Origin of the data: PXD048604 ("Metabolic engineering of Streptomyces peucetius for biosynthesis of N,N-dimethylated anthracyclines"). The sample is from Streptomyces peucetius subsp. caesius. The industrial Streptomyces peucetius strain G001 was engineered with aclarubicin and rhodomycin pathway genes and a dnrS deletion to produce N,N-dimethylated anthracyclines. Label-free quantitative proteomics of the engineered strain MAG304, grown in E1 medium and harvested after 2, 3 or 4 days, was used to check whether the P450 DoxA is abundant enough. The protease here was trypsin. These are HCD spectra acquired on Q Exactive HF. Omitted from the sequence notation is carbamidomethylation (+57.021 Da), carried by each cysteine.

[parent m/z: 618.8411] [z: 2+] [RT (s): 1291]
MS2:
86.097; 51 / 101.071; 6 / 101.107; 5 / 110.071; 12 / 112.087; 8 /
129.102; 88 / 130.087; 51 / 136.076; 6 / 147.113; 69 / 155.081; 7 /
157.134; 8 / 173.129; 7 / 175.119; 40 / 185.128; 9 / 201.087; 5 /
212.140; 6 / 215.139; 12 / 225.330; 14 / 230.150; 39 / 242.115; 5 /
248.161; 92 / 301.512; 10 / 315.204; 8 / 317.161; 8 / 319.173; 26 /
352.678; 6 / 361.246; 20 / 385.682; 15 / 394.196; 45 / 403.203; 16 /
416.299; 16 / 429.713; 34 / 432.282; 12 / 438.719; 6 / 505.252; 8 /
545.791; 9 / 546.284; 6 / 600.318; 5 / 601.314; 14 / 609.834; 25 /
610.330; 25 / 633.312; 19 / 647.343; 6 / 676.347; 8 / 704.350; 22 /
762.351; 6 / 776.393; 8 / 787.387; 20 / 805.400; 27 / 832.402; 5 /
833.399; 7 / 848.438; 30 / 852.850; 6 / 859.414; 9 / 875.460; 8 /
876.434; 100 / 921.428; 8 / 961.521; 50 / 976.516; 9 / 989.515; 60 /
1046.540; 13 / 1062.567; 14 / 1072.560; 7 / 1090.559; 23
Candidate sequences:
  RYNAQATALTK - 99%
Calculated mass: 1235.6622 Da
Explained intensity: 79%
Protein: Pyruvate dehydrogenase (Acetyl-transferring) E1 component subunit alpha (pdhA, A0ABY6IHU1)
Location: 66-76
Observed mass: 1235.668 Da
Labelled peaks:
147.113	y1
248.161	y2
361.246	y3
432.282	y4
505.252	b4
633.312	b5
317.161	b5(2+)
704.350	b6
352.678	b6(2+)
805.400	b7
403.203	b7(2+)
876.434	b8
438.719	b8(2+)
989.515	b9
1090.559	b10
545.791	b10(2+)
129.102	y1-18
130.087	y1-17
230.150	y2-18
1062.567	y10-18
787.387	b7-18
394.196	b7-18(2+)
859.414	b8-17
429.713	b8-18(2+)
1072.560	b10-18
848.438	a8
961.521	a9
609.834	precursor-18(2+)
610.330	precursor-17(2+)
157.134	AL-28 internal
185.128	AL internal
215.139	LT internal
86.097	Imm-L/I
101.071	Imm-Q
101.107	Imm-K
112.087	Imm-R-17
136.076	Imm-Y